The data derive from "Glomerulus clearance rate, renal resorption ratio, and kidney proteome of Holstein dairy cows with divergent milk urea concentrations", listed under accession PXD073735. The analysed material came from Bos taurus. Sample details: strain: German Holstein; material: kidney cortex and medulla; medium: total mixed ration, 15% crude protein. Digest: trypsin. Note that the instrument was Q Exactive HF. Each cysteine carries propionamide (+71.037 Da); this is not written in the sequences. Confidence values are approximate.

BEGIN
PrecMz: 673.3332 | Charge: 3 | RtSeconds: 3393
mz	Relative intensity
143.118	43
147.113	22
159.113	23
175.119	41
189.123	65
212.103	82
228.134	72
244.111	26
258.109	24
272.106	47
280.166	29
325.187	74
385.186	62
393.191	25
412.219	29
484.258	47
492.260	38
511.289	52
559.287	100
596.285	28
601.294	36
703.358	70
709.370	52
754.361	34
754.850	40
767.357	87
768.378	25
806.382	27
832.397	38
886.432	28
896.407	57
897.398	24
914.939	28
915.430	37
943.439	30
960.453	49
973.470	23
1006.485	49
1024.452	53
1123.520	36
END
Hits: {"VSPNLPCIVQEGAM[Oxidation]VM[Oxidation]AR": 0.90}
Calculated monoisotopic mass: 2016.9795 Da; Error: -0.9 ppm; Intensity explained: 49%; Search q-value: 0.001; Neutral mass: 2016.978 Da
Peak labels:
159.113	a2
175.119	y1
258.109	internal EGA
325.187	internal PNL
393.191	y3
412.219	internal SPNL
484.258	internal PCIV
492.260	y4
511.289	b5
596.285	internal PNLPC
703.358	y7-CH4SO
709.370	internal PNLPCI
754.361	y13++
767.357	y7
832.397	y8-CH4SO
896.407	y8
960.453	y9-CH4SO
1024.452	y9
1123.520	y10